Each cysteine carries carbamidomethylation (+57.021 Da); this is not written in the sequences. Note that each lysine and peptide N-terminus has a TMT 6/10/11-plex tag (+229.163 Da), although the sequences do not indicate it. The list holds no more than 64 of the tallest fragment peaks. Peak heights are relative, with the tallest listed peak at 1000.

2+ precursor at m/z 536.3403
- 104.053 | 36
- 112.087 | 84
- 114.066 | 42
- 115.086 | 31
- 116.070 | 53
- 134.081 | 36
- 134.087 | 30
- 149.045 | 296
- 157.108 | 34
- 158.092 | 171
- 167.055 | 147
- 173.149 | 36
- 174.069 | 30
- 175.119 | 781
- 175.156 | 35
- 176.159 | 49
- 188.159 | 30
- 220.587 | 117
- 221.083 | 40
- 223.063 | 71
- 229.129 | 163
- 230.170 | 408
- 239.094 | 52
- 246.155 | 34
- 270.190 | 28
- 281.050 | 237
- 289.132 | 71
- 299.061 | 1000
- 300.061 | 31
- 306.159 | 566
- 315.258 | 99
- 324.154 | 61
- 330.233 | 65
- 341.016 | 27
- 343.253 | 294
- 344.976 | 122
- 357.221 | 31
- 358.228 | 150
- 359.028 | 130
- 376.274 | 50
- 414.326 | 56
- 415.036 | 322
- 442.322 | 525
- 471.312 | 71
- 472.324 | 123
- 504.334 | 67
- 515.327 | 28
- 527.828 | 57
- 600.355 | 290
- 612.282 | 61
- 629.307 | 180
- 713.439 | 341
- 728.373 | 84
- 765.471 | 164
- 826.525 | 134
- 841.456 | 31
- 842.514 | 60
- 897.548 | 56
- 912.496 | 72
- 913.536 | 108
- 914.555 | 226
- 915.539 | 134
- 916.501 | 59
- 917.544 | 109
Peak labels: y1 +R 175.119 | y2 +A 246.155 | y4 +LI 472.324 | b1 +Q 358.228 | b2 +I 471.312 | b3 +E 600.355 | b4 +L 713.439 | b5 +I 826.525 | y1-H2O 157.108 | y1-NH3 158.092 | y2-NH3 229.129 | a1 330.233 | parent-NH3++ 527.828 | imm R-NH3 112.087 | whole tag 230.170
Proposed sequence: QIELIAR, probability 99%
Precursor mass error: +0.9 ppm
From protein: diguanylate cyclase (DQK91_08335, A0A6P1ZHD6)
Protein positions: 124-130

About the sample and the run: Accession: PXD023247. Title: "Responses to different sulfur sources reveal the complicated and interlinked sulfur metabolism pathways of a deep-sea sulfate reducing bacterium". This one is from Oceanidesulfovibrio marinus. Sample details: run type: fraction series; strain: CS1; material: cells. Proteins were digested with trypsin. Tandem mass spectra were obtained on Q Exactive Plus by means of HCD fragmentation.